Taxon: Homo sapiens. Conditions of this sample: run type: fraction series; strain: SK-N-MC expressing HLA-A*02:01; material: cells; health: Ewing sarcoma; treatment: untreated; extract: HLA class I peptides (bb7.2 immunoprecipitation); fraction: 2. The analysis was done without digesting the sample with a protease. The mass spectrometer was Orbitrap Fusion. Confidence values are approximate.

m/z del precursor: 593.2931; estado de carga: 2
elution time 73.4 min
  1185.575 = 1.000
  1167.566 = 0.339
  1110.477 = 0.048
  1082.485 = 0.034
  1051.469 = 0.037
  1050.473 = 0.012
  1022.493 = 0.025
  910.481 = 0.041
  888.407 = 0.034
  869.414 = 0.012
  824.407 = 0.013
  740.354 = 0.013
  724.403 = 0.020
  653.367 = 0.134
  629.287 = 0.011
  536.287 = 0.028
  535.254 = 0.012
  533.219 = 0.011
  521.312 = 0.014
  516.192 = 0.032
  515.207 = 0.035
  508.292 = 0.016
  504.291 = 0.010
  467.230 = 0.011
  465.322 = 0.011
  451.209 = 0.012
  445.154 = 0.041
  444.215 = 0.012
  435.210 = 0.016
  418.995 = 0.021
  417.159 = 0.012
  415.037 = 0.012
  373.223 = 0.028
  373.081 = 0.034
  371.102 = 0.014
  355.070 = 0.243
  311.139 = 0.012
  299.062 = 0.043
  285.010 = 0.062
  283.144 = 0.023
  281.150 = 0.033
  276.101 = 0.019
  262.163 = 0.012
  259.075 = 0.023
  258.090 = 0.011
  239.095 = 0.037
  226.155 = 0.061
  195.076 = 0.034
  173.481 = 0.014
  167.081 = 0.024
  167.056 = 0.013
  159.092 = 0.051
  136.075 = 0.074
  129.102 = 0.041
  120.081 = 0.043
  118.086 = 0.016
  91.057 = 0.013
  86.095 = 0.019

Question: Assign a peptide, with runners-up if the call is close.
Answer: QM[Oxidation]WAPKFYV, 0.99

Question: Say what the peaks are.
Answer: 118.086 -> y(1); 120.081 -> Imm-F; 136.075 -> Imm-Y; 159.092 -> Imm-W; 258.090 -> b(2)-H2O; 259.075 -> b(2)-NH3; 276.101 -> b(2); 281.150 -> y(2); 373.223 -> internal PKF; 444.215 -> b(7)-H2O++; 445.154 -> b(3)-NH3; 515.207 -> b(4)-H2O; 516.192 -> b(4)-NH3; 533.219 -> b(4); 536.287 -> internal PKFY; 653.367 -> y(5); 724.403 -> y(6); 740.354 -> b(6)-H2O; 888.407 -> b(7)-NH3; 910.481 -> y(7); 1051.469 -> b(8)-NH3; 1185.575 -> precursor

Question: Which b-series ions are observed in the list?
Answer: b2 and b4.

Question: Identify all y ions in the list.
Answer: y1, y2, y5, y6 and y7.

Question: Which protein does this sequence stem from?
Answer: Chromodomain-helicase-DNA-binding protein 3 (CHD3, Q12873), residues 805 to 813.